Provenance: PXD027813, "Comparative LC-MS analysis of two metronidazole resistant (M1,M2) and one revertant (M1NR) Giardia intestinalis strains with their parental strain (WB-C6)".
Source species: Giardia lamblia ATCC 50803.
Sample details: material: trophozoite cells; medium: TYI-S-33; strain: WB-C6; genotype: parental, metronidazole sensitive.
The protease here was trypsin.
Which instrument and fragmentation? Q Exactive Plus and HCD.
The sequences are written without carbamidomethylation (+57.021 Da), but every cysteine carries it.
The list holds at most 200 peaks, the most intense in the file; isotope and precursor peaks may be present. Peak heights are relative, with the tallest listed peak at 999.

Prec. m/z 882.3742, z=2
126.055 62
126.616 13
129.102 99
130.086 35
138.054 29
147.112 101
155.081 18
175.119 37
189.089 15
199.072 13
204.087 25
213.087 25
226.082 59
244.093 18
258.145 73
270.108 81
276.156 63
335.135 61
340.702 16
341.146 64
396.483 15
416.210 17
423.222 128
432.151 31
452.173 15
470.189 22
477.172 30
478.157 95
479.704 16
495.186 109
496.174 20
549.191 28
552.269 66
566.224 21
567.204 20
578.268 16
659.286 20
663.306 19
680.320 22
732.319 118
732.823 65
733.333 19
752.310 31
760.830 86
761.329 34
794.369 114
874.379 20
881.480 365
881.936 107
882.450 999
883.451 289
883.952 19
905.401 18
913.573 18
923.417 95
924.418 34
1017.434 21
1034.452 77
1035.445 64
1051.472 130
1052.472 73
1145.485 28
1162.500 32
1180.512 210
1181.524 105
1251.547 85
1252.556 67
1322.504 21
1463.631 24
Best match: ENGPDAEQENQEFEK
Certainty: very high, 99%
Error: +3.2 ppm
Explained intensity: 49%
Bond coverage: 12 of 14
Measured neutral mass: 1762.734 Da
Annotation: 147.112 y1 | 276.156 y2 | 423.222 y3 | 552.269 y4 | 680.320 y5 | 794.369 y6 | 923.417 y7 | 1051.472 y8 | 1180.512 y9 | 1251.547 y10 | 1463.631 y12 | 732.319 y12^2 | 760.830 y13^2 | 244.093 b2 | 129.102 y1-18 | 130.086 y1-17 | 258.145 y2-18 | 663.306 y5-17 | 905.401 y7-18 | 1034.452 y8-17 | 1162.500 y9-18 | 752.310 y13-17^2 | 226.082 b2-18 | 495.186 b5-18 | 566.224 b6-18 | 567.204 b6-17 | 155.081 GP internal | 213.087 PD internal | 270.108 GPD internal | 341.146 GPDA internal | 732.823 y12^2 13C | 761.329 y13^2 13C | 924.418 y7 13C | 1052.472 y8 13C | 1181.524 y9 13C | 1252.556 y10 13C